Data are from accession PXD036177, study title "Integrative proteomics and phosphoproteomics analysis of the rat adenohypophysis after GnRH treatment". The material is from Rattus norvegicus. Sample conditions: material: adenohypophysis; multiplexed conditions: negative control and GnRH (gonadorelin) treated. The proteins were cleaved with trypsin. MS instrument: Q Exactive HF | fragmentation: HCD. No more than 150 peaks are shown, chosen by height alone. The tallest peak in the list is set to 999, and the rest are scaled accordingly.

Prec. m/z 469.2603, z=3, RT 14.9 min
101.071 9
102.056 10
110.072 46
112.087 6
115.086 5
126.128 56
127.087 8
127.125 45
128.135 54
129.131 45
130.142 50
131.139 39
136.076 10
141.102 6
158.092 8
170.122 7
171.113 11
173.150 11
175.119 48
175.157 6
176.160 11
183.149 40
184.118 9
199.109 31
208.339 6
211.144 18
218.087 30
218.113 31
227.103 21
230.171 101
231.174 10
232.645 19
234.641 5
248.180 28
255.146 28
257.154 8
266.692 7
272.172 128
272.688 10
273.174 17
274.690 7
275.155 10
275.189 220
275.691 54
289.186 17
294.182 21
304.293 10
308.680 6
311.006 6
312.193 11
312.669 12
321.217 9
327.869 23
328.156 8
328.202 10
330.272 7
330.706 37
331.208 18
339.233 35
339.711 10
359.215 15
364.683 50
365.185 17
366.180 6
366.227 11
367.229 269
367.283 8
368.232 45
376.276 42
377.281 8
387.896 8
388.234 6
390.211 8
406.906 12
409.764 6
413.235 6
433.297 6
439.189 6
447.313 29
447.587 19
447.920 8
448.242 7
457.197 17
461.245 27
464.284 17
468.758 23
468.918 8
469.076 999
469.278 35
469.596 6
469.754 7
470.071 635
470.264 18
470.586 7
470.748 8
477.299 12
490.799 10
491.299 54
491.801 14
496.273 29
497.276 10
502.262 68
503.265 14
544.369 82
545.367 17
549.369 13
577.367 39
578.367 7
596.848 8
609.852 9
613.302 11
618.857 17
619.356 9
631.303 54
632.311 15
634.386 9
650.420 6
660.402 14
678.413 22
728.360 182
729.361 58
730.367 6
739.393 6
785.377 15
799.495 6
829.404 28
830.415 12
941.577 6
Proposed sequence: [TMT6plex]-HPLTPETEPR
How sure: confident, 99%
Modifications: a TMT 6/10/11-plex tag on the N-terminus; Elemental formula: C59[13C]4H101N16[15N]O19; Precursor error: +1.9 ppm; Share of listed intensity explained: 40%; Bonds covered: 8 of 9; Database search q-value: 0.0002; Protein match: Steryl-sulfatase (Sts, P15589); Location: 512-521; Species: Rattus norvegicus; Neutral mass: 1404.759 Da; Residues whose order the peaks leave open: T7-E8
Fragment ions: 367.23 -> b1 | 728.36 -> y6 | 272.17 -> y2 | 230.17 -> tag ion | 502.26 -> y4 | 729.36 -> y6 isotope | 126.13 -> reporter ion | 128.14 -> reporter ion | 631.30 -> y5 | 130.14 -> reporter ion | 364.68 -> y6^2+ | 175.12 -> y1 | 110.07 -> immonium H | 127.13 -> reporter ion | 129.13 -> reporter ion | 368.23 -> b1 isotope | 183.15 -> internal-PL-CO | 577.37 -> b3 | 131.14 -> reporter ion | 330.71 -> b4-H2O^2+ | 339.23 -> a1 | 199.11 -> internal-TP | 829.40 -> y7 | 255.15 -> y2-NH3 | 678.41 -> b4 | 227.10 -> internal-PE | 294.18 -> internal-PLT-H2O | 232.65 -> b2^2+ | 331.21 -> b4-H2O^2+ isotope | 211.14 -> internal-PL | 464.28 -> b2 | 289.19 -> b3^2+ | 365.19 -> y6^2+ isotope | 273.17 -> y2 isotope | 457.20 -> internal-PETE | 632.31 -> y5 isotope | 660.40 -> b4-H2O | 503.27 -> y4 isotope | 549.37 -> a3 | 830.42 -> y7 isotope | 171.11 -> internal-TP-CO | 312.19 -> internal-PLT | 339.71 -> b4^2+ | 231.17 -> tag ion isotope | 102.06 -> immonium E | 184.12 -> b1^2+ | 158.09 -> y1-NH3 | 578.37 -> b3 isotope | 730.37 -> y6 2nd isotope | 650.42 -> a4 | 112.09 -> immonium R-NH3